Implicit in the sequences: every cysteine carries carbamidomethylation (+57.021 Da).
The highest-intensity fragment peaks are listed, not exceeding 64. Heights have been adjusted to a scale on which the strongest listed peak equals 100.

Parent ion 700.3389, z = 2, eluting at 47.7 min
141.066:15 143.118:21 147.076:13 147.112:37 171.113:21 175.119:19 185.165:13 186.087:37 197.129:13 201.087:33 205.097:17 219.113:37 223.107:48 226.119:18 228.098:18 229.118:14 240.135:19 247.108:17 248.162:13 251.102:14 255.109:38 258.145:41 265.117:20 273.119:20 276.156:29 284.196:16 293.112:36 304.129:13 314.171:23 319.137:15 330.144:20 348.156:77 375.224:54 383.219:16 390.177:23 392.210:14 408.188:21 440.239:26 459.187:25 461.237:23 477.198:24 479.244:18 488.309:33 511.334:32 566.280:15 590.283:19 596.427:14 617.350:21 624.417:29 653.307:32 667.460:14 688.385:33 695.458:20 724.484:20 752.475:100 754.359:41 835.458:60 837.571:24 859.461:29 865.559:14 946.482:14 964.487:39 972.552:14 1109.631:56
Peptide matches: {"AGGSYEFAEIVEK": "99%"}
Modifications: none
Chemical formula: C63H94N14O22
Theoretical neutral mass: 1398.6667 Da
Share of listed intensity explained: 37%
Backbone bonds with an ion: 10 of 12
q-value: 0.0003
Protein match: Protein SEY1 (SEY1, A0A175WD05)
Taxon: Madurella mycetomatis
Neutral mass: 1398.663 Da
Order taken from the database: A1-G3
Interpreted peaks: y1 147.112 | b3 186.087 | b4-18 255.109 | y2-18 258.145 | b4 273.119 | y2 276.156 | int. AEI 314.171 | int. EFA-18 330.144 | int. EFA 348.156 | y3 375.224 | int. FAEI 461.237 | int. EFAE 477.198 | y4 488.309 | y5 617.350 | y6 688.385 | y7 835.458 | y8-18 946.482 | y8 964.487

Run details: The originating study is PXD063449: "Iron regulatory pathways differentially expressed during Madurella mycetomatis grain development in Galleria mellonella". The sample is from Madurella mycetomatis. Proteolysis: trypsin. Data were collected with HCD fragmentation on Q Exactive.